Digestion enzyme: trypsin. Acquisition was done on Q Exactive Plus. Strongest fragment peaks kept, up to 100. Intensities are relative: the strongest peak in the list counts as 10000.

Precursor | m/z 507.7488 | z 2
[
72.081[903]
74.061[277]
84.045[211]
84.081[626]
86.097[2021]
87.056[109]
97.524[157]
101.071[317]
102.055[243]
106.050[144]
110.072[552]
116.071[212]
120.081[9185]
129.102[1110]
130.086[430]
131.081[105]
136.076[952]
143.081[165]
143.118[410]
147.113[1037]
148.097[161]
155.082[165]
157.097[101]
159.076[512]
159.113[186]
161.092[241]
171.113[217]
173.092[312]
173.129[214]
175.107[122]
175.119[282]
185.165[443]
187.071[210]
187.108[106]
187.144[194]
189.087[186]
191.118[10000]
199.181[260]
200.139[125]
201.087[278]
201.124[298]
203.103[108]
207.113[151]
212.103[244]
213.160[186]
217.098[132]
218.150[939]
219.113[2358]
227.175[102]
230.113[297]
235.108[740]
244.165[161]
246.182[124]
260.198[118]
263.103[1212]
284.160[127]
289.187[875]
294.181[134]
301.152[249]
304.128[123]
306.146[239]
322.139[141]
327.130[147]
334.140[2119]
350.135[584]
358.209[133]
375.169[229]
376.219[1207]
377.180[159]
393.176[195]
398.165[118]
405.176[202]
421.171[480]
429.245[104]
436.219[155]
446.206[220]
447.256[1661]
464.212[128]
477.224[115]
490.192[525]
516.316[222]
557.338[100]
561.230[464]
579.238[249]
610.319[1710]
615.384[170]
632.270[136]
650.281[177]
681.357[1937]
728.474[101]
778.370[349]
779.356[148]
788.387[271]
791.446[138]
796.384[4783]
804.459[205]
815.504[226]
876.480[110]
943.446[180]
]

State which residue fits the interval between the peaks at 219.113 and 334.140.
For a gap of 115.027, the match is aspartate (D), with residue mass 115.027.

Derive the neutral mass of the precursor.
Applying (m/z − 1.00728) × 2 yields 1013.483 Da.

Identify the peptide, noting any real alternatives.
AFDAYASAAK (99%)

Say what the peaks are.
- y1, 147.113
- y2, 218.150
- y3, 289.187
- y4, 376.219
- y5, 447.256
- y6, 610.319
- y7, 681.357
- y8, 796.384
- y9, 943.446
- b2, 219.113
- b3, 334.140
- b4, 405.176
- y1-H2O, 129.102
- y1-NH3, 130.086
- y2-H2O, 200.139
- y2-NH3, 201.124
- y4-H2O, 358.209
- y5-H2O, 429.245
- y8-H2O, 778.370
- y8-NH3, 779.356
- a2, 191.118
- a3, 306.146
- a4, 377.180
- internal AS-CO, 131.081
- internal AA, 143.081
- internal AS, 159.076
- internal DA, 187.071
- internal AY-CO, 207.113
- internal ASA-H2O, 212.103
- internal ASA, 230.113
- internal AY, 235.108
- internal FD, 263.103
- internal ASAA, 301.152
- internal YAS-H2O, 304.128
- internal YAS, 322.139
- internal DAY, 350.135
- internal AYAS, 393.176
- internal DAYA, 421.171
- K-NH3 immonium, 84.081
- F immonium, 120.081
- Y immonium, 136.076

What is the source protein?
Probable clathrin assembly protein At4g32285 (At4g32285, Q8S9J8), residues 303 to 312; number of other genes with the same peptide: 5.

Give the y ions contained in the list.
y1, y2, y3, y4, y5, y6, y7, y8 and y9.

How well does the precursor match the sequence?
The mass error is +1.2 ppm, as the calculated m/z is 507.7482.